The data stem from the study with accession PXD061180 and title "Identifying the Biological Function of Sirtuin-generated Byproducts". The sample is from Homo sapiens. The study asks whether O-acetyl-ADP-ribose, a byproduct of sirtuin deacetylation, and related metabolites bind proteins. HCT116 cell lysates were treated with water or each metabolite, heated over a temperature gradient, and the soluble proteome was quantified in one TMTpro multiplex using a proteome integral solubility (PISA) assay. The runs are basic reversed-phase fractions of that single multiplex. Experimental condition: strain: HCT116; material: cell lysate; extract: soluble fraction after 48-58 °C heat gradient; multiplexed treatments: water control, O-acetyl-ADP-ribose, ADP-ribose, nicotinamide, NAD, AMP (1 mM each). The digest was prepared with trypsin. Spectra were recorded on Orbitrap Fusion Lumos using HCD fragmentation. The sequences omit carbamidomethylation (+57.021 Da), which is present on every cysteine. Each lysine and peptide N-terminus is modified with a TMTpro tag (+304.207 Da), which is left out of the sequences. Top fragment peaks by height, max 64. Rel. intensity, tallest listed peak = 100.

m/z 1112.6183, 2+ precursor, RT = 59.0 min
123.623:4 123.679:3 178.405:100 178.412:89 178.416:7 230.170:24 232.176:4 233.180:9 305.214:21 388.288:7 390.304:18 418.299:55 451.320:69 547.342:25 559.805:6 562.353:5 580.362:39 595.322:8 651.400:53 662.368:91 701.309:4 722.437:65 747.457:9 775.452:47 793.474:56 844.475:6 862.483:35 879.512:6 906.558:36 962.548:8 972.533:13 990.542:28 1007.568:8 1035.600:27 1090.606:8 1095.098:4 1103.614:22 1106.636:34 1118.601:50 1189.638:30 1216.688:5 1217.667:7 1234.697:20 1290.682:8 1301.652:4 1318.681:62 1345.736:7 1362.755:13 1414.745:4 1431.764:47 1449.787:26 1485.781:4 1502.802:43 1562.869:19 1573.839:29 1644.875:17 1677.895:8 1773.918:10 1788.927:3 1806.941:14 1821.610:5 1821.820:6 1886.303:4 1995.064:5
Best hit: IEDLSQEAQLAAAEK
Certainty: 0.99
Mods: only the fixed ones; Mass error: -1.0 ppm; Intensity explained: 70%; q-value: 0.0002; Protein match: Putative nascent polypeptide-associated complex subunit alpha-like protein (NACA4P, Q9BZK3); Residues: 127-141; Protein's organism: Homo sapiens; Measured neutral mass: 2223.222 Da; Residues whose order the peaks leave open: E7-Q9
Peak assignments:
m/z 662.368: b3
m/z 451.320: y1
m/z 722.437: y4
m/z 1318.681: b9
m/z 793.474: y5
m/z 418.299: b1
m/z 651.400: y3
m/z 1431.764: b10
m/z 775.452: b4
m/z 1502.802: b11
m/z 580.362: y2
m/z 906.558: y6
m/z 862.483: b5
m/z 1573.839: b12
m/z 990.542: b6
m/z 1449.787: y11
m/z 547.342: b2
m/z 1103.614: p-H2O(2+)
m/z 305.214: cleaved tag
m/z 1234.697: y9
m/z 1562.869: y12
m/z 390.304: a1
m/z 1644.875: b13
m/z 1806.941: y14
m/z 972.533: b6-H2O
m/z 1362.755: y10
m/z 1773.918: b14
m/z 747.457: a4
m/z 1677.895: y13
m/z 1290.682: a9
m/z 962.548: a6
m/z 1217.667: y9-NH3
m/z 1345.736: y10-NH3
m/z 844.475: b5-H2O
m/z 1216.688: y9-H2O
m/z 562.353: y2-H2O
m/z 1485.781: b11-NH3
m/z 1301.652: b9-NH3
m/z 1414.745: b10-NH3
m/z 1788.927: y14-H2O